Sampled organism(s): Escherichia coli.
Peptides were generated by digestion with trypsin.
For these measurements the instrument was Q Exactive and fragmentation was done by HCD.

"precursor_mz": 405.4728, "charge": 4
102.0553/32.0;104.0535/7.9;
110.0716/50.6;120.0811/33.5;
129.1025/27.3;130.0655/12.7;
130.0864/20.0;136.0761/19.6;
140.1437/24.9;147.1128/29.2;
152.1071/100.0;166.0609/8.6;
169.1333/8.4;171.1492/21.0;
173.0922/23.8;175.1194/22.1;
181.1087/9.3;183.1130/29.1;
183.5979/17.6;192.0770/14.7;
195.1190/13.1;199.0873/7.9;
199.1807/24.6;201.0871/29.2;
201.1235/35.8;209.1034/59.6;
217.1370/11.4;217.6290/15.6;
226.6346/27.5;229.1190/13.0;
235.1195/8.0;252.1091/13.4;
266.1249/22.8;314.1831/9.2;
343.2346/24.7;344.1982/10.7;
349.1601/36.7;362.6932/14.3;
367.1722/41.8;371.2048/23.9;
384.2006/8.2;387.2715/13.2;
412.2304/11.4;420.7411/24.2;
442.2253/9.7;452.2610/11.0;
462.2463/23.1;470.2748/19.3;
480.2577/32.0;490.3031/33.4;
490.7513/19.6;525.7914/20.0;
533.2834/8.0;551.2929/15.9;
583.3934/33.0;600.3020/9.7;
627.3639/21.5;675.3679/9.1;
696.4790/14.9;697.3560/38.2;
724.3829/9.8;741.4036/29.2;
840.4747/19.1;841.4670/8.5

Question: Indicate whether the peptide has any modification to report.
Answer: Yes, the peptide bears crotonylation on K13.

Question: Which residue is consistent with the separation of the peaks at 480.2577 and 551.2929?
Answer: gap=71.0352; residue=alanine (A); residue mass=71.0371

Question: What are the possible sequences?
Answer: AHGTIAEVVNHFK[Crotonyl]K
Match confidence: high

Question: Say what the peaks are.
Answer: 102.0553 is imm E, 110.0716 is imm H, 120.0811 is imm F, 129.1025 is y1-H2O+, 130.0864 is y1-NH3+, 147.1128 is y1+, 173.0922 is AE-CO internal, 181.1087 is a2+, 201.0871 is AE internal, 201.1235 is EV-CO internal, 209.1034 is b2+, 229.1190 is EV internal, 252.1091 is NH internal, 266.1249 is b3+, 314.1831 is y4++, 343.2346 is y2+, 344.1982 is FK[Crotonyl] internal, 349.1601 is b4-H2O+, 362.6932 is y5-NH3++, 367.1722 is b4+, 371.2048 is y5++, 412.2304 is y6-NH3++, 420.7411 is y6++, 452.2610 is a5+, 462.2463 is b5-H2O+, 470.2748 is y7++, 480.2577 is b5+, 490.3031 is y3+, 525.7914 is y8-H2O++, 533.2834 is b6-H2O+, 551.2929 is b6+, 627.3639 is y4+, 724.3829 is y5-NH3+, 741.4036 is y5+, 840.4747 is y6+

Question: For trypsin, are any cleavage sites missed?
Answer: None present.